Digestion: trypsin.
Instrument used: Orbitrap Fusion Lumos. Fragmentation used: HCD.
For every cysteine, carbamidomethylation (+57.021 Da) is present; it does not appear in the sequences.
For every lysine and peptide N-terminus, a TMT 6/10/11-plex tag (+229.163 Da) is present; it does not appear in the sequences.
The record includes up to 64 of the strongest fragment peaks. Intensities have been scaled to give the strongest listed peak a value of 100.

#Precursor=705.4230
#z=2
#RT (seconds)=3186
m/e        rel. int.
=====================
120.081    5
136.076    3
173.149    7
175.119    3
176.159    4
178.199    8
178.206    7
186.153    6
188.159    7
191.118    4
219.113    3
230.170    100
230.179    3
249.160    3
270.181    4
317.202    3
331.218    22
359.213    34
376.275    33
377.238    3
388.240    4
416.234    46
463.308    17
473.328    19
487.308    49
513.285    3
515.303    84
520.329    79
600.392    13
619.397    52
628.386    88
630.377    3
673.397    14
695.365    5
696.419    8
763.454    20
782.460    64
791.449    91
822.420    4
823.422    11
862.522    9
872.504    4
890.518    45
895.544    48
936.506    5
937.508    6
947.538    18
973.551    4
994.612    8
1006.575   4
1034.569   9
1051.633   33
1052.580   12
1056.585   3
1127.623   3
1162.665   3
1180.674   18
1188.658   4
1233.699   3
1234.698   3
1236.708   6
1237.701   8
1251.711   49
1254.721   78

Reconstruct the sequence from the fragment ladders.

Precursor m/z 705.4230 at 2+ works out to 1408.831 Da neutral mass.

The y ions, taken from the C-terminus, build up from water plus a proton (19.018):
y1 376.275: +357.257 = K(+229.16)
y2 463.308: +87.033 = S
y3 520.329: +57.021 = G
y4 619.397: +99.068 = V
y5 782.460: +163.063 = Y
y6 895.544: +113.084 = L/I
y7 994.612: +99.068 = V
y8 1051.633: +57.021 = G
What remains between the final y ion and the whole peptide (MH+)? 358.21 = E with the terminal +229.16

b ions in order from the N-terminus, measured from a proton (1.007):
b1 359.213: +358.206 = E with the terminal +229.16
b2 416.234: +57.021 = G
b3 515.303: +99.069 = V
b4 628.386: +113.083 = L/I
b5 791.449: +163.063 = Y
b6 890.518: +99.069 = V
b7 947.538: +57.020 = G
b8 1034.569: +87.031 = S
Going from the last b ion to the whole peptide (MH+ minus water): 357.26 = K(+229.16)

Peptide match EGVLYVGSK; calc. mass 1408.833 Da. Telling L from I takes more than these masses.

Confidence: 99%
Peak assignments:
376.275 → y1 +K
463.308 → y2 +S
520.329 → y3 +G
619.397 → y4 +V
782.460 → y5 +Y
895.544 → y6 +L
994.612 → y7 +V
1051.633 → y8 +G
359.213 → b1 +E
416.234 → b2 +G
515.303 → b3 +V
628.386 → b4 +L
791.449 → b5 +Y
890.518 → b6 +V
947.538 → b7 +G
1034.569 → b8 +S
872.504 → b6-H2O
331.218 → a1
388.240 → a2
487.308 → a3
600.392 → a4
763.454 → a5
862.522 → a6
1006.575 → a8
696.419 → p-H2O++
270.181 → int GVL
136.076 → immonium Y
230.170 → intact tag